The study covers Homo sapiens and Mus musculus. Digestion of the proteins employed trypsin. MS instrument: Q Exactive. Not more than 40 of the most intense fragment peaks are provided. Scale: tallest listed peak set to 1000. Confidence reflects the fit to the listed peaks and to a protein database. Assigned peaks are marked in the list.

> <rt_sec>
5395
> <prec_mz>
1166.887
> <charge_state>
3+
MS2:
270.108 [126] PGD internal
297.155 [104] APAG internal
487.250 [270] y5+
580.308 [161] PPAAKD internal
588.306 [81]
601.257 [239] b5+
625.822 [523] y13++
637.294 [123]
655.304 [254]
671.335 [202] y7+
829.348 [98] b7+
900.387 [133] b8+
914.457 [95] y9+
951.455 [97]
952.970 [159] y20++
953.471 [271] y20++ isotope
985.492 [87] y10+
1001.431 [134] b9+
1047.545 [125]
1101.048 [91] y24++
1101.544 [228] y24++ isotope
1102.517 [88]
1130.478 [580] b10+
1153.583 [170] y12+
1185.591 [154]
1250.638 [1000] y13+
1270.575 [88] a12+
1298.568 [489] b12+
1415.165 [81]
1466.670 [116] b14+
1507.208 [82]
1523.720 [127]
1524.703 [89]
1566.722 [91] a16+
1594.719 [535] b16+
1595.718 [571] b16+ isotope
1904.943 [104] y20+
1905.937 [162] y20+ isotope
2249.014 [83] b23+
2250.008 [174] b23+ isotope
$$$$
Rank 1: DRAEEPMATEPAPAGAPGDLGSQPPAAKDPSPSVQG
How sure: strong
Modifications: none; Formula: C147H232N42O55S; Theoretical neutral mass: 3497.6369 Da; Matched intensity: 84%; Cleavages seen: 14 of 35; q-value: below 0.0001; Taxon: Homo sapiens; Neutral mass: 3497.639 Da; Order not fixed by the main ion series: D1-E5, P6-M7, P11-A12, P13-A14, G15-A16, P17-Q23, P25-A26, K28-D29, P30-S31, P32-G36